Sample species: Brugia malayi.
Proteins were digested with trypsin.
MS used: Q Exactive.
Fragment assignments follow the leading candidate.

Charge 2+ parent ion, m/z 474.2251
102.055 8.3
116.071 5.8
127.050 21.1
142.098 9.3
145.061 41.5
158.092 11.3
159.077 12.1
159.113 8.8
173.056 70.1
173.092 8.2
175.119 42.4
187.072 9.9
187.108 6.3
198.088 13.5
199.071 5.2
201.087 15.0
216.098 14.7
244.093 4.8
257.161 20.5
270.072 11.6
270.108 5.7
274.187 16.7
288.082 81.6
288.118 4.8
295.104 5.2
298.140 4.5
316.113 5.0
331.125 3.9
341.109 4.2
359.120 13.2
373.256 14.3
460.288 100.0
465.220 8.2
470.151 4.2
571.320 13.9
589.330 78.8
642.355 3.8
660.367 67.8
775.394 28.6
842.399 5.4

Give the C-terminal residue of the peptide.
That is arginine (R).

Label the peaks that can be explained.
175.119 = y1, 274.187 = y2, 373.256 = y3, 460.288 = y4, 589.330 = y5, 660.367 = y6, 775.394 = y7, 173.056 = b2, 288.082 = b3, 359.120 = b4, 158.092 = y1-NH3, 257.161 = y2-NH3, 571.320 = y5-H2O, 642.355 = y6-H2O, 270.072 = b3-H2O, 341.109 = b4-H2O, 470.151 = b5-H2O, 145.061 = a2, 331.125 = a4, 465.220 = prec-H2O 2+, 159.077 = internal DA-CO, 159.113 = internal SV-CO, 173.092 = internal AE-CO, 187.072 = internal DA, 187.108 = internal SV, 201.087 = internal AE, 244.093 = internal GDA, 270.108 = internal AES-H2O, 288.118 = internal AES, 316.113 = internal DAE, 102.055 = imm(E)

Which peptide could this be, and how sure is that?
  DGDAESVVR (secure)

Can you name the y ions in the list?
y1, y2, y3, y4, y5, y6 and y7.